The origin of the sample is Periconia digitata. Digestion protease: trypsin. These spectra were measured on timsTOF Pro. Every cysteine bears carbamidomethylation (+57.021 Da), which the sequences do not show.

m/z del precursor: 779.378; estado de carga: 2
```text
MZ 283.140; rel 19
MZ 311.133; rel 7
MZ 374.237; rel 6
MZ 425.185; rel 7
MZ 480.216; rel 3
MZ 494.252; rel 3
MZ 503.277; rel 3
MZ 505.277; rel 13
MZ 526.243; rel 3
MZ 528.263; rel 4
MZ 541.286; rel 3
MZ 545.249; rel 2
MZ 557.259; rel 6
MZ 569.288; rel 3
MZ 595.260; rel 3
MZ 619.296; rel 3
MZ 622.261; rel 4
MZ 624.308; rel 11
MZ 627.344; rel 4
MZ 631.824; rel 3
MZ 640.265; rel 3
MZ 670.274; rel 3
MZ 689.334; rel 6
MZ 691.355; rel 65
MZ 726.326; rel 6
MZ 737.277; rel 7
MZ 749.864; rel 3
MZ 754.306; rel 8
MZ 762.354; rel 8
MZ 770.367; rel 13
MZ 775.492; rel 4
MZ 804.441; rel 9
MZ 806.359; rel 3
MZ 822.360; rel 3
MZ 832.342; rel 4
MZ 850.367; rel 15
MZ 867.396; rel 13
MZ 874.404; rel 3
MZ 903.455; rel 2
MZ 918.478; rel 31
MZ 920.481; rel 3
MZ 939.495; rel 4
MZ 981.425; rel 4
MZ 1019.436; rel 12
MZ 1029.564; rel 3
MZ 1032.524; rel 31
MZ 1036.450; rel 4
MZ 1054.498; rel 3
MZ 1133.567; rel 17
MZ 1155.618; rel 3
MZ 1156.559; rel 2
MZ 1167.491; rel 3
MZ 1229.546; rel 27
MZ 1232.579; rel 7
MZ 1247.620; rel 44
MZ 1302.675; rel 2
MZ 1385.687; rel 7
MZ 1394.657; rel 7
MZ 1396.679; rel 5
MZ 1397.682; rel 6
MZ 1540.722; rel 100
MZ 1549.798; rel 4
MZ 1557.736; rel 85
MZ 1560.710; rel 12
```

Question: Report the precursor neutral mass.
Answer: M = (m/z − 1.00728) × 2 = 1556.741 Da.

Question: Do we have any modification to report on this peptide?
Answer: None to report.

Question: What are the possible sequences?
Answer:
#1 YFNTNNIWMNLK | 99%

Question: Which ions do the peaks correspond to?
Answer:
precursor: 1557.736
y5: 691.355
y10: 1247.620
y8: 1032.524
y7: 918.478
a2: 283.140
y9: 1133.567
b7-NH3: 850.367
b7: 867.396
y4: 505.277
precursor-H2O++: 770.367
y10++: 624.308
y6: 804.441
b6: 754.306
b3: 425.185
y11: 1394.657
b2: 311.133
b6-NH3: 737.277
y11-NH3++: 689.334
y3: 374.237
b5-H2O: 622.261
b8-NH3: 1036.450
b9-NH3: 1167.491
b5: 640.265
int(NIWM): 545.249

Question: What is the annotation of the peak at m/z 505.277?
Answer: m/z 505.277, ion y4, the last 4 residues (MNLK), charge 1+.

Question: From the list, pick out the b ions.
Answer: b2, b3, b5, b6 and b7.